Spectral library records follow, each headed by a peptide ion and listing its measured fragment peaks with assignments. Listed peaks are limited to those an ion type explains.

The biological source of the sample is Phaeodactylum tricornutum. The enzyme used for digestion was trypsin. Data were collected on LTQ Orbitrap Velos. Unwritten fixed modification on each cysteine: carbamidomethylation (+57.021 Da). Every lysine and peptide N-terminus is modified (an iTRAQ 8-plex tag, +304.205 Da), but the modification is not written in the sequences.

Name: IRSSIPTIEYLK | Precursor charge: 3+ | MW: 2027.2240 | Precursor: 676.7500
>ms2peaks
  136.0750 = 86 imm(Y)
  199.1070 = 39 int. PT
  305.2100 = 87 whole tag
  364.2310 = 56 y3 2+
  428.7570 = 35 y4 2+
  431.2740 = 157 b5 2+
  451.3140 = 657 y1
  485.2940 = 46 y5 2+
  530.3230 = 216 b7 2+
  564.3980 = 403 y2
  577.8630 = 86 b8-H2O 2+
  584.3460 = 242 y7 2+
  586.8670 = 514 b8 2+
  644.4060 = 30 b3-NH3
  651.3880 = 1000 b9 2+
  670.7460 = 317 prec-H2O 3+
  727.4620 = 356 y3
  732.9200 = 667 b10 2+
  789.4640 = 344 b11 2+
  838.4940 = 33 y4-H2O
  856.5020 = 323 y4
  861.5400 = 200 b5
  941.5660 = 123 b6-NH3
  969.5960 = 59 y5
  1059.6470 = 51 b7
  1172.7250 = 56 b8
  1301.7510 = 77 b9
//
Reliability: 99%

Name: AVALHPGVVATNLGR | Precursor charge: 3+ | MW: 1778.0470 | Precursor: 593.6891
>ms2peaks
  110.0710 = 951 imm(H)
  112.0870 = 10 imm(R-NH3)
  127.0860 = 13 int. PG-CO
  155.0810 = 192 int. PG
  157.0970 = 21 int. GV
  175.1190 = 44 y1
  232.1390 = 14 y2
  235.1180 = 42 int. HP
  251.1520 = 14 int. LH
  254.1500 = 191 int. PGV
  305.2100 = 31 whole tag
  328.1920 = 10 y3-NH3
  345.2280 = 18 y3
  348.2500 = 15 a1
  353.2180 = 52 int. PGVV
  376.2460 = 127 b1
  398.7510 = 196 b5 2+
  424.2560 = 26 int. PGVVA
  442.2350 = 14 y4-NH3
  447.3150 = 22 a2
  459.2690 = 28 y4
  475.3160 = 204 b2
  475.7880 = 100 b7 2+
  483.2830 = 11 y10-H2O 2+
  492.2860 = 220 y10 2+
  518.3570 = 29 a3
  525.3230 = 47 b8 2+
  543.2790 = 12 y5-NH3
  546.3520 = 641 b3
  551.8080 = 88 y11-H2O 2+
  560.3150 = 119 y5
  574.8560 = 24 b9 2+
  631.3540 = 306 y6
  659.4350 = 854 b4
  712.3980 = 10 y7-H2O
  730.4190 = 334 y7
  768.5010 = 117 a5
  796.4950 = 153 b5
  829.4880 = 112 y8
  886.5090 = 341 y9
  965.5540 = 12 y10-H2O
  966.5470 = 27 y10-NH3
  983.5620 = 1000 y10
  1103.5780 = 11 y11-NH3
  1120.6210 = 39 y11
//
Reliability: 99%

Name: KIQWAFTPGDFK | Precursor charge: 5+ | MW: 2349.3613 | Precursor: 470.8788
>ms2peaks
  101.0710 = 45 imm(Q)
  127.0870 = 84 int. PG-CO
  155.0810 = 62 int. PG
  159.0910 = 344 imm(W)
  226.1610 = 76 y1 2+
  258.1210 = 61 int. WA
  270.1080 = 402 int. PGD
  299.6970 = 141 y2 2+
  369.2570 = 535 b1 2+
  371.1530 = 55 int. TPGD
  417.1780 = 64 int. PGDF
  425.2450 = 87 y5-H2O 2+
  425.7350 = 49 y5-NH3 2+
  425.8000 = 559 b2 2+
  434.2450 = 866 y5 2+
  451.3140 = 855 y1
  484.7720 = 133 y6 2+
  489.8290 = 856 b3 2+
  549.2970 = 79 y7-H2O 2+
  582.8680 = 342 b4 2+
  598.3860 = 176 y2
  609.8820 = 43 b5-NH3 2+
  618.3860 = 1000 b5 2+
  691.9210 = 586 b6 2+
  713.4080 = 133 y3
  742.4420 = 387 b7 2+
  770.4370 = 189 y4
  867.4860 = 141 y5
//
Reliability: 99%

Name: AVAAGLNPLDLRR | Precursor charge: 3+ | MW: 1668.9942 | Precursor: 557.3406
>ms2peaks
  112.0870 = 105 imm(R-NH3)
  158.0920 = 182 y1-NH3
  175.1190 = 1000 y1
  222.6550 = 562 y3 2+
  305.2090 = 374 whole tag
  376.2470 = 473 b1
  385.2370 = 291 y6 2+
  442.2600 = 135 y7 2+
  444.3060 = 137 y3
  475.3160 = 254 b2
  542.3110 = 180 y4-NH3
  546.3530 = 414 b3
  551.6640 = 257 prec-NH3 3+
  559.3270 = 120 y4
  598.3470 = 263 y11 2+
  617.3870 = 172 b4
  647.8850 = 262 y12 2+
  674.4100 = 706 b5
  752.4410 = 342 y6-NH3
  769.4690 = 287 y6
  787.4940 = 231 b6
  866.4880 = 166 y7-NH3
  883.5200 = 109 y7
  901.5400 = 273 b7
//
Reliability: 99%